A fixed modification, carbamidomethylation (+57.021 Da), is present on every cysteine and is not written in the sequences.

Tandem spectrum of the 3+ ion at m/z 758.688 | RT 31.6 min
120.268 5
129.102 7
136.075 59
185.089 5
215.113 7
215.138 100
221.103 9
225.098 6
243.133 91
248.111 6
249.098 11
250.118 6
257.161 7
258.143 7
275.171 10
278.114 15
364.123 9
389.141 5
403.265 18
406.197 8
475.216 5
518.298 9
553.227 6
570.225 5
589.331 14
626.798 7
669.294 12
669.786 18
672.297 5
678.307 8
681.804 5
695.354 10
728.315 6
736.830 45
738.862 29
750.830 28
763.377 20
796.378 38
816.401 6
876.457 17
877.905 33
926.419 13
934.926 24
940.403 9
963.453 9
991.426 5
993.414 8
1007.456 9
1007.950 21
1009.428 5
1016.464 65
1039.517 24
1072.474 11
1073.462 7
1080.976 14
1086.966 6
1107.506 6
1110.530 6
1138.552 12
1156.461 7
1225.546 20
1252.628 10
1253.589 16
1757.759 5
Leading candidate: LEYNYNS[Formyl]HNVYIM[Oxidation]ADKQK
Reliability: 80%
Precursor neutral mass: 2273.042 Da
Fragment assignments:
y2 +QK 275.171
y3 +K 403.265
y4 +D 518.298
y5 +A 589.331
y13 2+ 796.378
y14 2+ +Y 877.905
y15 2+ +N 934.926
y16 2+ +Y 1016.464
y17 2+ +E 1080.976
b2 +LE 243.133
b3 +Y 406.197
y1-H2O 129.102
y2-H2O 257.161
y2-NH3 258.143
y15-NH3 2+ 926.419
y16-H2O 2+ 1007.456
y16-NH3 2+ 1007.950
y17-NH3 2+ 1072.474
b16-H2O 2+ 991.426
a2 215.138
internal-YN-CO 250.118
internal-YN 278.114
imm Y 136.075

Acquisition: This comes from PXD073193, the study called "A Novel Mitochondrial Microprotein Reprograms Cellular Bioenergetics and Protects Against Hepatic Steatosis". The sample was taken from Homo sapiens. Experimental condition: extract: immunoprecipitate, in-gel tryptic digest. Enzyme used for proteolysis: trypsin. Run on Orbitrap Exploris 480, fragmented with HCD.